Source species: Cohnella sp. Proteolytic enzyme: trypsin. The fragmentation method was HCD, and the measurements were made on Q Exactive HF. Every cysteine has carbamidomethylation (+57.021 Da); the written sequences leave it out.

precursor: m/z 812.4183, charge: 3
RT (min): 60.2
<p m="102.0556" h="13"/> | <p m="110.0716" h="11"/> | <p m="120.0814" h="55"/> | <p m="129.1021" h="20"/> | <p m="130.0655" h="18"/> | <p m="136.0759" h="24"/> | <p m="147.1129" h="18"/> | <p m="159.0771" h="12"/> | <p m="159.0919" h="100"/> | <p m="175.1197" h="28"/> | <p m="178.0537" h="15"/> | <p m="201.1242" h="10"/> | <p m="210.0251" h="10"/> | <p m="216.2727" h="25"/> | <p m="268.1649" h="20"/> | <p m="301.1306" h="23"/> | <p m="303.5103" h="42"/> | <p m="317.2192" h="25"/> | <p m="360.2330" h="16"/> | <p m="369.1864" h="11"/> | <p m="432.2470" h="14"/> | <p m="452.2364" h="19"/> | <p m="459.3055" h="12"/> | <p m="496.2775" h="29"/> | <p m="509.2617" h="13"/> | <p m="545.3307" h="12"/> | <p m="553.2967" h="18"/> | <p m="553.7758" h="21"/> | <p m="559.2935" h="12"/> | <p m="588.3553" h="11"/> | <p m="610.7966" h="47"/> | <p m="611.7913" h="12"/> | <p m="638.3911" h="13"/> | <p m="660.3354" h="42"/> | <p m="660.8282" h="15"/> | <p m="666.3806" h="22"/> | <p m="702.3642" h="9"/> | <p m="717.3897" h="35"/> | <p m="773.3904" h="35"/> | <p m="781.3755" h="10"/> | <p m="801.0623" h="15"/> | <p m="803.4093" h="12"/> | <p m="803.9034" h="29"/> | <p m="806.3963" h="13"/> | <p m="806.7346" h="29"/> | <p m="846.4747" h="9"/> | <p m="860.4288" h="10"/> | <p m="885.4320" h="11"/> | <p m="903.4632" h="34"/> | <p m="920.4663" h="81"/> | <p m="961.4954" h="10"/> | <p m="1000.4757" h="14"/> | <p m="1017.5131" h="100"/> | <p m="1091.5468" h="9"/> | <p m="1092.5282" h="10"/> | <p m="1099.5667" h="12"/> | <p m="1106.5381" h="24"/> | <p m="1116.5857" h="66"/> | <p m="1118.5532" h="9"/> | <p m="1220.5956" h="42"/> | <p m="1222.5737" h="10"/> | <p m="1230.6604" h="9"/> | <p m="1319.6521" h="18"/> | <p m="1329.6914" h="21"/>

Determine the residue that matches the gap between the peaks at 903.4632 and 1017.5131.
Gap of 114.0499 observed, consistent with residue mass 114.0429 for asparagine (N).

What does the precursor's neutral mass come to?
With 1.00728 as the proton mass, (m/z − 1.00728) × 3 = 2434.233 Da.

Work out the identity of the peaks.
y1 +R 175.1197
y3 +GK 360.2330
y4 +V 459.3055
y5 +E 588.3553
y6 +E 717.3897
y7 +W 903.4632
y7^2 452.2364
y8 +N 1017.5131
y8^2 509.2617
y9 +V 1116.5857
y11 +NV 1329.6914
y18^2 1091.5468
b3 +RPD 369.1864
b6 +YIG 702.3642
b7 +A 773.3904
b8 +F 920.4663
b9 +W 1106.5381
b9^2 553.7758
b10 +N 1220.5956
b10^2 610.7966
b11 +V 1319.6521
b11^2 660.3354
y8-NH3 1000.4757
y9-NH3 1099.5667
precursor-H2O^3 806.3963
precursor-NH3^3 806.7346
int WN 301.1306
E immonium 102.0556
F immonium 120.0814
Y immonium 136.0759
W immonium 159.0919

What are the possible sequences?
RPDYIGAFWNVVNWEEVGKR
Assignment confidence: confident, 99%

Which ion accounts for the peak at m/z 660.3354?
m/z 660.3354 corresponds to b11^2, i.e. the first 11 residues (RPDYIGAFWNV), charge 2+.

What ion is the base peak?
For m/z 1017.5131, the assignment is y8: the last 8 residues (NWEEVGKR), charge 1+.